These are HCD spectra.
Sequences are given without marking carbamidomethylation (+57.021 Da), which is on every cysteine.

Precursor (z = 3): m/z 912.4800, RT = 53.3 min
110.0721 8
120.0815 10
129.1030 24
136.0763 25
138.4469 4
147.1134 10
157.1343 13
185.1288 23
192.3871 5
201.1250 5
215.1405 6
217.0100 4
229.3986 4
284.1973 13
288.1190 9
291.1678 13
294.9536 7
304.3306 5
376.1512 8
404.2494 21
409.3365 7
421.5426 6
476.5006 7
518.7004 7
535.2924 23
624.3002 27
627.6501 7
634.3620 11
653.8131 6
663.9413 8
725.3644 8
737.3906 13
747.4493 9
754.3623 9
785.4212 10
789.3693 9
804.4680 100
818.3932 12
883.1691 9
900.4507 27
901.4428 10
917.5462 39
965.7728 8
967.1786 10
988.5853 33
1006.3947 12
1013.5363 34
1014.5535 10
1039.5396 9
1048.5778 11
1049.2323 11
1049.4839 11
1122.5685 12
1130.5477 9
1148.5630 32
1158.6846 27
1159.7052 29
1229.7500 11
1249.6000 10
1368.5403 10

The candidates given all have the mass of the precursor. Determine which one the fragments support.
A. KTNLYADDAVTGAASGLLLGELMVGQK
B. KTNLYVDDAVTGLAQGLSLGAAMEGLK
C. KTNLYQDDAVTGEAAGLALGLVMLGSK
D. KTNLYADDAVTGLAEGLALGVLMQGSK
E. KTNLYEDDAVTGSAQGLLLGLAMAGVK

Choice C (KTNLYQDDAVTGEAAGLALGLVMLGSK).

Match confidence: firm
Annotated peaks: [(147.1134, "y1"), (291.1678, "y3"), (404.2494, "y4"), (535.2924, "y5"), (634.3620, "y6"), (747.4493, "y7"), (804.4680, "y8"), (917.5462, "y9"), (988.5853, "y10"), (1158.6846, "y12"), (1229.7500, "y13"), (1049.4839, "b9"), (1148.5630, "b10"), (1249.6000, "b11"), (653.8131, "b12 2+"), (789.3693, "b15 2+"), (129.1030, "y1-H2O"), (1130.5477, "b10-H2O"), (901.4428, "b18-NH3 2+"), (157.1343, "int. LA-CO"), (185.1288, "int. LA"), (201.1250, "int. VT"), (284.1973, "int. LGL"), (288.1190, "int. TGE"), (136.0763, "immonium Y")]